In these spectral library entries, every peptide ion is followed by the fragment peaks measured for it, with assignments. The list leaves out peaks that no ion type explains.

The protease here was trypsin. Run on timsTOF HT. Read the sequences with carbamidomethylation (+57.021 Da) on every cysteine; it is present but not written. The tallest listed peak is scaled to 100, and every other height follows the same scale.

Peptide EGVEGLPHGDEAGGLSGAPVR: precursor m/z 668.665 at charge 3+
• 2003.980   25% prec+
• 1718.842   52% y18+
• 1700.837   26% y18-H2O+
• 1589.810   53% y17+
• 1532.801   7% y16+
• 1419.704   39% y15+
• 1400.647   6% b15-H2O+
• 1305.566   7% b14+
• 1287.561   16% b14-H2O+
• 1173.520   6% b12-H2O+
• 1102.477   4% b11-H2O+
• 937.970   6% y20++
• 909.454   4% y19++
• 813.452   6% y9+
• 756.442   10% y8+
• 753.348   6% b16++
• 744.841   5% b16-H2O++ isotope
• 744.341   4% b16-H2O++
• 709.832   6% b15++
• 701.346   12% y15-H2O++
• 699.414   7% y7+
• 661.830   4% y14++
• 586.331   100% y6+
• 567.278   8% b6-H2O+
• 499.299   23% y5+
• 397.169   4% b4-H2O+
• 371.235   6% y3+
Certainty: almost certain

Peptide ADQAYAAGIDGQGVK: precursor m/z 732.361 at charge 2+
• 1149.577   17% y12+
• 1078.551   62% y11+
• 915.490   96% y10+
• 844.455   100% y9+
• 773.418   59% y8+
• 691.308   16% b7+
• 639.334   15% y13++
• 620.273   29% b6+
• 603.307   15% y6+
• 603.241   11% b6-NH3+
• 549.230   31% b5+
• 521.236   16% a5+
• 386.165   27% b4+
• 315.131   9% b3+
Certainty: almost certain